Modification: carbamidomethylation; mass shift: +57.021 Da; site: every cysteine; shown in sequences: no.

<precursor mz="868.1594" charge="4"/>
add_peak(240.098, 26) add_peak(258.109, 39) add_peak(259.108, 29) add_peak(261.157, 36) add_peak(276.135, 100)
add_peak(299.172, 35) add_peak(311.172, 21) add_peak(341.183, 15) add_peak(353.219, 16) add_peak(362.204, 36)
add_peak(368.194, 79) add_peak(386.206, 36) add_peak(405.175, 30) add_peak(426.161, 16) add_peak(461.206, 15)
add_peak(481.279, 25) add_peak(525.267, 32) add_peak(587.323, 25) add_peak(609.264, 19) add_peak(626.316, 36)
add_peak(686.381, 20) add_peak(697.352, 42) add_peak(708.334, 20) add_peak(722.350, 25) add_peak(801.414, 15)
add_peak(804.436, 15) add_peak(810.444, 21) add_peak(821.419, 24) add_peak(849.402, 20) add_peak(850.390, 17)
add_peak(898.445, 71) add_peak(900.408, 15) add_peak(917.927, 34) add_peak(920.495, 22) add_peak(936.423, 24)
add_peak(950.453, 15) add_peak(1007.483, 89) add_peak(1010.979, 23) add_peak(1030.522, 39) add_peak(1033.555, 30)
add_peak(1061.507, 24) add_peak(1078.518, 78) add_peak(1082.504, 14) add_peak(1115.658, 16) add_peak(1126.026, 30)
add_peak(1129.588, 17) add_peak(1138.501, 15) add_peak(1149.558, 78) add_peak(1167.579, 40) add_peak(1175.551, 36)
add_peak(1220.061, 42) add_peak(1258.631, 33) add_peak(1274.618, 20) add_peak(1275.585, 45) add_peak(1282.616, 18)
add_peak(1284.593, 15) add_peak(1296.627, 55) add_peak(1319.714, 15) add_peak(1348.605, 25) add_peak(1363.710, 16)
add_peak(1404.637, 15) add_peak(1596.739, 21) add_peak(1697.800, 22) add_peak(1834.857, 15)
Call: GLQSIFQEQGMTESVHTWQDHGYLATYTNK
ID confidence: very high
Runners-up: none
Modified residues: none | Calculated mass: 3468.6045 Da | Precursor error: +1.2 ppm | Share of listed intensity explained: 49% | Protein match: Spermine synthase (Sms, P97355) | Taxon: Mus musculus | Precursor neutral mass: 3468.608 Da | Order not shown by the fragments: G1-Q3, I5-Q7, E8-Q9, G10-M11, T12-E13, S14-V15, W18-Q19, G22-Y23, N29-K30
Annotation:
* 276.135 = internal FQ
* 368.194 = b4-H2O
* 1275.585 = y22-NH3^2+
* 697.352 = y6
* 1220.061 = y21^2+
* 1167.579 = y10
* 1030.522 = y9
* 258.109 = internal QE
* 261.157 = y2
* 626.316 = y5
* 386.206 = b4
* 362.204 = y3
* 299.172 = b3
* 917.927 = y15^2+
* 525.267 = y4
* 405.175 = internal FQE
* 1126.026 = y19^2+
* 240.098 = internal QE-H2O
* 1348.605 = y23^2+
* 481.279 = b5-H2O
* 1010.979 = y17^2+
* 1697.800 = y14
* 810.444 = y7
* 1596.739 = y13
* 849.402 = y14^2+
* 1282.616 = y11
* 1834.857 = y15

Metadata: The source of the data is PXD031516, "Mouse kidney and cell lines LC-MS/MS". The sample material stems from Mus musculus. Sample details: genotype: wild type. Proteolysis was carried out with trypsin. Fragment ions were generated by HCD.